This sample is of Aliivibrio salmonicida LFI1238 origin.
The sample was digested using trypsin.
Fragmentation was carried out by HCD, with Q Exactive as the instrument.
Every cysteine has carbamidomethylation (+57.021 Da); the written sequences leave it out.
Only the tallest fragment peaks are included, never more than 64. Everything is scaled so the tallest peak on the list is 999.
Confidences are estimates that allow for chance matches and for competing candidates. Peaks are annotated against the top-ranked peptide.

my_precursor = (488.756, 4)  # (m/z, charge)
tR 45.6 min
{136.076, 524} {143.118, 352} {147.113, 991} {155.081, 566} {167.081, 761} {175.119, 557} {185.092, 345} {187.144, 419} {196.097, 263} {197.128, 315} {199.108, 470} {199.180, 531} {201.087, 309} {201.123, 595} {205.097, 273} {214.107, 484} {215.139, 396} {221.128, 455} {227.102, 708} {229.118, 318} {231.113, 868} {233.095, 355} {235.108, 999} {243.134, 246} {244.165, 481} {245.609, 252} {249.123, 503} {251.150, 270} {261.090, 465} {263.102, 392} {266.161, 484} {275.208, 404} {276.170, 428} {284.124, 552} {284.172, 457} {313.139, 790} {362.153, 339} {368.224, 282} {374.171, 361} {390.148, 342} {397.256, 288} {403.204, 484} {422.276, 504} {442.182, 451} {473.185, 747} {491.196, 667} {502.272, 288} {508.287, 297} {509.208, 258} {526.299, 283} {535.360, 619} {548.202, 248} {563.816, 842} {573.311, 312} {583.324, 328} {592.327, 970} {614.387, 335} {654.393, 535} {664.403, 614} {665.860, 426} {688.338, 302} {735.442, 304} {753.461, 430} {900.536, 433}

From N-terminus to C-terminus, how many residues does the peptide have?
Length: 16 residues.

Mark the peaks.
147.113,y1 +K
284.172,y2 +H
397.256,y3 +L
526.299,y4 +E
654.393,y5 +K
753.461,y6 +V
900.536,y7 +F
563.816,y9^2 +PE
592.327,y10^2 +G
665.860,y11^2 +F
261.090,b2 +EM
509.208,b4 +FT
266.161,y2-H2O
508.287,y4-H2O
583.324,y10-H2O^2
390.148,b3-H2O
491.196,b4-H2O
233.095,a2
284.124,internal-GPE
374.171,internal-PEF

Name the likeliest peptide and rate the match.
EMFTLFGPEFVKELHK (secure)